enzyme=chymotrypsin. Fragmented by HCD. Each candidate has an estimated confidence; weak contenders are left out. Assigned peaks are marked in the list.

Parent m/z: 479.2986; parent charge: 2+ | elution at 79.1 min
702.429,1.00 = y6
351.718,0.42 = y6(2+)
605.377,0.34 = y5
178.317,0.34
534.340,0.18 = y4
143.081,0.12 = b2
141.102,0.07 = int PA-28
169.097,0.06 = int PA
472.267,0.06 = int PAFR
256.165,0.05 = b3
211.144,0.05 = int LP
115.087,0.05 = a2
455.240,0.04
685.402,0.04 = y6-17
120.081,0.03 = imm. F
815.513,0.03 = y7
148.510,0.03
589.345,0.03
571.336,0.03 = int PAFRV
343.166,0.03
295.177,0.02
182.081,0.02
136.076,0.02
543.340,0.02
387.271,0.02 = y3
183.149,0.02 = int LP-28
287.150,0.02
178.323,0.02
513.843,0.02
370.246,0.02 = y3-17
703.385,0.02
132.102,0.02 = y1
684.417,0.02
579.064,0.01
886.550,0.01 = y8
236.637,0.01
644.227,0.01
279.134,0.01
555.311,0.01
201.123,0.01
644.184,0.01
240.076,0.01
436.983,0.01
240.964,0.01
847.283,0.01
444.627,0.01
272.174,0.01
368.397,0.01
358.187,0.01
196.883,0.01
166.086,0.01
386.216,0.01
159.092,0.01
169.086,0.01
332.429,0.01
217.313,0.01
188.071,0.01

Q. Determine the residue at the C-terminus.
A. L/I, leucine or isoleucine.

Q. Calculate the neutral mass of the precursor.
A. Mass (neutral) 956.583 Da, computed as (m/z − 1.00728) × 2.

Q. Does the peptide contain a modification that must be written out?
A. Nope.

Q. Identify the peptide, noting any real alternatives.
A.
1. AALPAFRVL: 99%

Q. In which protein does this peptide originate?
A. IgGFc-binding protein (FCGBP, Q9Y6R7), residues 898 to 906.